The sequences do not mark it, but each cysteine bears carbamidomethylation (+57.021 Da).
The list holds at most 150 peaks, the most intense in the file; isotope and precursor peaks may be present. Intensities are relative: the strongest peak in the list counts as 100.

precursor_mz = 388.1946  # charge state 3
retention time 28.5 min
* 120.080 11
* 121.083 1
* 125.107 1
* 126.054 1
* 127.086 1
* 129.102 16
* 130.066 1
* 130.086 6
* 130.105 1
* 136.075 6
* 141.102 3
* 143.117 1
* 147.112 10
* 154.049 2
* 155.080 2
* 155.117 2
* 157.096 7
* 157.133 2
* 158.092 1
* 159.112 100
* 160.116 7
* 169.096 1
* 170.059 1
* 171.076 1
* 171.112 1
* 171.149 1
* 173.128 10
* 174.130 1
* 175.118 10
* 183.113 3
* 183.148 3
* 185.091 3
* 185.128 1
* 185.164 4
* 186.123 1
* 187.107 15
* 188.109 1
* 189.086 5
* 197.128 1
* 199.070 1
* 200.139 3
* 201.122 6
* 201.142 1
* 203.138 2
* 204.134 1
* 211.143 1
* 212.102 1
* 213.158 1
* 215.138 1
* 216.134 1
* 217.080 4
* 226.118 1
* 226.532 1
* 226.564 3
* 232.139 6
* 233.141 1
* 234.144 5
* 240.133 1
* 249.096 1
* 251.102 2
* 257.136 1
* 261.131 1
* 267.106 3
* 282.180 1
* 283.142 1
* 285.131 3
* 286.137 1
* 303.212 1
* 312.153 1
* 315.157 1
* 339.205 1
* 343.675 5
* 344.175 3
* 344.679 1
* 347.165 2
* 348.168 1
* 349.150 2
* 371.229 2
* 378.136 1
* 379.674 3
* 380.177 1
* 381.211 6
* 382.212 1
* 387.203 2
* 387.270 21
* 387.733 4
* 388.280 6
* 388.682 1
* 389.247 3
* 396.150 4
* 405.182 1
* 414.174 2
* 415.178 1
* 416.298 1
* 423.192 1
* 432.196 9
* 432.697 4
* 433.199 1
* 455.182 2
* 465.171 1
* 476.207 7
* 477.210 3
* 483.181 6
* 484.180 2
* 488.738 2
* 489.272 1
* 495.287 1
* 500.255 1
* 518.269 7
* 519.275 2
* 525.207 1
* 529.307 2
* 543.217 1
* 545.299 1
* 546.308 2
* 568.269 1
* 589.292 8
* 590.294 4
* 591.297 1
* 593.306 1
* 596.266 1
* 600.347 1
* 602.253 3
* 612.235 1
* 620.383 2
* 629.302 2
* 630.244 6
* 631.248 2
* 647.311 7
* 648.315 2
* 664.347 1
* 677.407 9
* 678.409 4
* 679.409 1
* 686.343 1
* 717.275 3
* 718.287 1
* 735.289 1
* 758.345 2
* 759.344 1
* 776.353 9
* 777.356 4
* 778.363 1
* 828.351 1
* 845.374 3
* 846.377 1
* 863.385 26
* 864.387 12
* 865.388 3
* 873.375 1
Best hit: SVLSEEHFSK
Est. probability: 99%
Not ruled out: none found
Mods: none | Calculated mass: 1161.5666 Da | Precursor error: -4.0 ppm | Share of listed intensity explained: 62% | Cleavages seen: 8 of 9 | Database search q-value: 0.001 | Protein: Methionine synthase (Ferpe_0975, H9UC42) | Taxon: Fervidobacterium pennivorans | Peptide ends: one end was not made by the enzyme | Stretches of unproven order: S1-V2
Marked peaks: 159.112 [a2], 863.385 [y7], 129.102 [y1-H2O], 187.107 [b2], 864.387 [y7 M+1], 120.080 [imm(F)], 173.128 [int(LS-CO)], 147.112 [y1], 432.196 [y7²⁺], 776.353 [y6], 647.311 [y5], 160.116 [a2 M+1], 518.269 [y4], 201.122 [int(LS)], 483.181 [int(SEEH)], 130.086 [y1-NH3], 381.211 [y3], 189.086 [int(SE-CO)], 234.144 [y2], 185.164 [int(VL-CO)], 396.150 [int(EEH)], 432.697 [y7²⁺ M+1], 777.356 [y6 M+1], 217.080 [int(SE)], 379.674 [y6-H2O²⁺], 865.388 [y7 M+2], 285.131 [int(HF)], 845.374 [y7-H2O], 183.113 [int(LS-H2O)], 267.106 [int(EH)], 414.174 [int(EHF)], 648.315 [y5 M+1], 488.738 [y8²⁺], 758.345 [y6-H2O], 629.302 [y5-H2O], 519.275 [y4 M+1], 484.180 [int(SEEH) M+1], 543.217 [int(EEHF)], 382.212 [y3 M+1], 433.199 [y7²⁺ M+2], 378.136 [int(EEH-H2O)], 213.158 [int(VL)], 249.096 [int(EH-H2O)], 282.180 [b3-H2O], 846.377 [y7-H2O M+1], 188.109 [b2 M+1], 121.083 [imm(F) M+1], 380.177 [y6-H2O²⁺ M+1], 500.255 [y4-H2O], 423.192 [y7-H2O²⁺], 199.070 [int(SE-H2O)], 759.344 [y6-H2O M+1], 216.134 [y2-H2O], 130.105 [y1-H2O M+1], 415.178 [int(EHF) M+1], 169.096 [b2-H2O], 778.363 [y6 M+2], 257.136 [int(HF-CO)], 174.130 [int(LS-CO) M+1], 286.137 [int(HF) M+1], 315.157 [y5-H2O²⁺]

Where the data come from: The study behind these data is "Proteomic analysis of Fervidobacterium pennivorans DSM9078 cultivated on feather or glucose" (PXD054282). This one is from Fervidobacterium pennivorans DSM 9078. Sample conditions: strain: DSM 9078; genome: CP003260. Peptides were generated by digestion with trypsin. What were the spectra measured on? Orbitrap Exploris 480.